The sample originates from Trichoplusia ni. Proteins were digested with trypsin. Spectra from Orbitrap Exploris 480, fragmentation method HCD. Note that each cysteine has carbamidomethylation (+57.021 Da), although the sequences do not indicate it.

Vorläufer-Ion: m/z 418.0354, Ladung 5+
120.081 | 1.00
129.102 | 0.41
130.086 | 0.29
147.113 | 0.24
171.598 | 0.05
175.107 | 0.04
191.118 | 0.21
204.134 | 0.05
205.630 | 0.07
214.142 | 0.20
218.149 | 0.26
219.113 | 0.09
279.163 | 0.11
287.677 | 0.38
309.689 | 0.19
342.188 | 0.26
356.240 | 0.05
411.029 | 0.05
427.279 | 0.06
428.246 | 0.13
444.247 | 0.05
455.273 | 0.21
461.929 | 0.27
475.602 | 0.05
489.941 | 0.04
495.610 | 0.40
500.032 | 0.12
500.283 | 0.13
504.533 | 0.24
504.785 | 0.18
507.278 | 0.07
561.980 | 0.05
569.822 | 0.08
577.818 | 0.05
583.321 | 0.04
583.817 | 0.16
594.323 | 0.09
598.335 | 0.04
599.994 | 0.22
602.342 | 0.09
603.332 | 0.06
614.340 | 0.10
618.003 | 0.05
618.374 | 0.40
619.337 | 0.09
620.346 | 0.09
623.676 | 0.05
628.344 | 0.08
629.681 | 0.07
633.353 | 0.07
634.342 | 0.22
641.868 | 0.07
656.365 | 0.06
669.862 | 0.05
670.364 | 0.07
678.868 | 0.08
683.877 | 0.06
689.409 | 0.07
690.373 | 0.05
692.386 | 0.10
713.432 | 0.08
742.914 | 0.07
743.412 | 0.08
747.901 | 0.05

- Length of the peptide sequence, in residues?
  The peptide has 18 residues.

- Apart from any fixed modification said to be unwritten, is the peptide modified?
  No, there is none to report.

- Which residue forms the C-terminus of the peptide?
  Lysine, K.

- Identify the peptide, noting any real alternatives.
  ANRLFTTARDNIIRPEAK (prob. 99%)

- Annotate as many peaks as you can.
  120.081	immonium F
129.102	y1-H2O
130.086	y1-NH3
147.113	y1
171.598	b3(2+)
218.149	y2
342.188	b3
427.279	a4
428.246	y11(3+)
444.247	y4
455.273	b4
461.929	y12(3+)
495.610	y13(3+)
583.321	y5-NH3
602.342	b5
623.676	b16(3+)
633.353	y11-NH3(2+)
641.868	y11(2+)
683.877	y12-NH3(2+)
692.386	y12(2+)
713.432	y6
742.914	y13(2+)
743.412	y13(2+) iso1

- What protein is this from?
  Kinesin-like protein (LOC113498683, A0A7E5W254), residues 455 to 472.

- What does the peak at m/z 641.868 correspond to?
  m/z: 641.868 | Ion: y11(2+) | Description: the last 11 residues (ARDNIIRPEAK), charge 2+